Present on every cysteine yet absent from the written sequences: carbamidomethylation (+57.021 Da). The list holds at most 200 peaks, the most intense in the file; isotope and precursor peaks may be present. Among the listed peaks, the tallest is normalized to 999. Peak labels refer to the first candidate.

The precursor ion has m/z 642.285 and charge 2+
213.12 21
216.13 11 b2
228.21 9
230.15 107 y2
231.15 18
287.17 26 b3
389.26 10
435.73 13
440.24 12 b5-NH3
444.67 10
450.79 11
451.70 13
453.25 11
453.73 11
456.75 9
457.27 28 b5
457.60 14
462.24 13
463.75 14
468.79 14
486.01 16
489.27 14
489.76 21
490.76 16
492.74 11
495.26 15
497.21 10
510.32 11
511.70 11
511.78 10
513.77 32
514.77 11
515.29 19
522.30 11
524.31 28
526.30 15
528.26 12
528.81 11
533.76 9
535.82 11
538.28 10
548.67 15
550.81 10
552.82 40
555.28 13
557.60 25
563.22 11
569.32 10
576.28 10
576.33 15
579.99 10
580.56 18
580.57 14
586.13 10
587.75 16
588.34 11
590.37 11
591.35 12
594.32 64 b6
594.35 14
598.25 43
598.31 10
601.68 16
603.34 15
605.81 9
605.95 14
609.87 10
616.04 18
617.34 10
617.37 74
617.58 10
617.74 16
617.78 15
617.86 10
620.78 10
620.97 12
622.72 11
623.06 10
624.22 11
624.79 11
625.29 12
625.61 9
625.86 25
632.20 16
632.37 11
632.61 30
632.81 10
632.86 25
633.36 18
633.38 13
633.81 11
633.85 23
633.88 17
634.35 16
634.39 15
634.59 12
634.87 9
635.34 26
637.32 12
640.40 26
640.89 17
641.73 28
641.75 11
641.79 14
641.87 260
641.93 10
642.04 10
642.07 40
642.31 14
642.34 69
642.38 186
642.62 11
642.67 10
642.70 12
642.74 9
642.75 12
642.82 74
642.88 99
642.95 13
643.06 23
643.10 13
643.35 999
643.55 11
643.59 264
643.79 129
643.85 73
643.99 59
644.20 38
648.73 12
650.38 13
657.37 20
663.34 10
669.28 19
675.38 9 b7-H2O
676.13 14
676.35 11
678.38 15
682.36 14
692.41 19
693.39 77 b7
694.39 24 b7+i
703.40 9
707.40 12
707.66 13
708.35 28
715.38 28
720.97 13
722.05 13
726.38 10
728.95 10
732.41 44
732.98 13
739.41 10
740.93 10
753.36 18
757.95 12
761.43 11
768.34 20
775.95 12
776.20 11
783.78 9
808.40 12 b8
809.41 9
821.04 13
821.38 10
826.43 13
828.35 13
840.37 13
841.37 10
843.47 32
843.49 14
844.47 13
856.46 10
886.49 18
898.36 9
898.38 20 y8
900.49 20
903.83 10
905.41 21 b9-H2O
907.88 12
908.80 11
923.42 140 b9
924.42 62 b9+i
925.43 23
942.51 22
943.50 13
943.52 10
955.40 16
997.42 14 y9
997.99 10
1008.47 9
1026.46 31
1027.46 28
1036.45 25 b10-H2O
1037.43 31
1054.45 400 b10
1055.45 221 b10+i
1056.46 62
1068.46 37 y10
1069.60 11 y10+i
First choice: TNAVAHVDDMPN [0.99]
Mods: none
Explained intensity: 21%
Measured neutral mass: 1282.555 Da

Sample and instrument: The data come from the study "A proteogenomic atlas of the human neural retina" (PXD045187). The sample was prepared from Homo sapiens. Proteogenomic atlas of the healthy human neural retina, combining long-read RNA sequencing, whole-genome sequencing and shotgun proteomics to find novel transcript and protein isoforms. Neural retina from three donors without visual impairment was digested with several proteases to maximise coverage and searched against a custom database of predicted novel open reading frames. Sample conditions: material: neural retina; clinical group: healthy (no visual impairment). The proteins had been digested by chymotrypsin. Instrument of acquisition: timsTOF Pro 2. Low-resolution MS/MS; allow 0.5 m/z on fragment masses.